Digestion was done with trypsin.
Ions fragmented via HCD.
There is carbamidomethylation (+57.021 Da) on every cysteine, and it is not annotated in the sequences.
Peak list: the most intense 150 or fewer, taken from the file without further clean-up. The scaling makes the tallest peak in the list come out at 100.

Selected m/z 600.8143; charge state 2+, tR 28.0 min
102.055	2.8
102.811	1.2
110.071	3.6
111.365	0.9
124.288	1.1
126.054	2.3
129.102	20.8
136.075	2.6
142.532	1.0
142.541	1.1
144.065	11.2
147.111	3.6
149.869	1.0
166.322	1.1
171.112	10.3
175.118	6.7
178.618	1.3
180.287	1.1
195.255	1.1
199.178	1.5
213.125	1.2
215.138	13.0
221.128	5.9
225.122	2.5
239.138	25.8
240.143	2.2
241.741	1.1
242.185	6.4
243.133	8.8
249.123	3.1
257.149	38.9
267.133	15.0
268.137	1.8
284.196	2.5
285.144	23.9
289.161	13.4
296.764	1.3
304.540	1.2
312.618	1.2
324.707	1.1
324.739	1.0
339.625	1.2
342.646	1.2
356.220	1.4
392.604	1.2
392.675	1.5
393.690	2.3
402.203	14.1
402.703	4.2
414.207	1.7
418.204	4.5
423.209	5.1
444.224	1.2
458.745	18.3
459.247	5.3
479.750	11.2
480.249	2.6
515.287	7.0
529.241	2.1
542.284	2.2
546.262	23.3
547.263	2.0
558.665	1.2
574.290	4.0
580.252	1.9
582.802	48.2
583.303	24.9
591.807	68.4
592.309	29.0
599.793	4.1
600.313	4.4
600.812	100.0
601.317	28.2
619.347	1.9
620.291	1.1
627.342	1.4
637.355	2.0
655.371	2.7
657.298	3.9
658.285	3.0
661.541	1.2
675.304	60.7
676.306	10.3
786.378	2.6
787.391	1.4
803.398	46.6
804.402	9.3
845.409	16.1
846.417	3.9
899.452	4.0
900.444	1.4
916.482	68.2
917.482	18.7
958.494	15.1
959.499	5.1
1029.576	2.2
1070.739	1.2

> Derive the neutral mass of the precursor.
M = (m/z − 1.00728) × 2 = 1199.614 Da.

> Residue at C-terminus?
R, arginine.

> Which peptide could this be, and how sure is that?
[+42.0106]-EILKEQENR
Confidence in the match: secure

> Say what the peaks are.
| m/z | ion |
|---|---|
| 102.055 | imm E |
| 144.065 | a1 |
| 175.118 | y1 |
| 242.185 | LK internal |
| 257.149 | a2 |
| 267.133 | b2-H2O |
| 268.137 | b2-H2O isotope |
| 285.144 | b2 |
| 289.161 | y2 |
| 393.690 | y6-NH3++ |
| 402.203 | y6++ |
| 402.703 | y6++ isotope |
| 418.204 | y3 |
| 458.745 | y7++ |
| 459.247 | y7++ isotope |
| 515.287 | y8++ |
| 546.262 | y4 |
| 547.263 | y4 isotope |
| 591.807 | prec-H2O++ |
| 592.309 | prec-H2O++ isotope |
| 600.812 | prec++ |
| 601.317 | prec++ isotope |
| 637.355 | b5-H2O |
| 655.371 | b5 |
| 657.298 | y5-H2O |
| 675.304 | y5 |
| 676.306 | y5 isotope |
| 786.378 | y6-NH3 |
| 803.398 | y6 |
| 804.402 | y6 isotope |
| 899.452 | y7-NH3 |
| 916.482 | y7 |
| 917.482 | y7 isotope |

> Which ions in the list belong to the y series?
y1, y2, y3, y4, y5, y6, y7 and y8.

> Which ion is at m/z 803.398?
For m/z 803.398, the assignment is y6: the last 6 residues (KEQENR), charge 1+.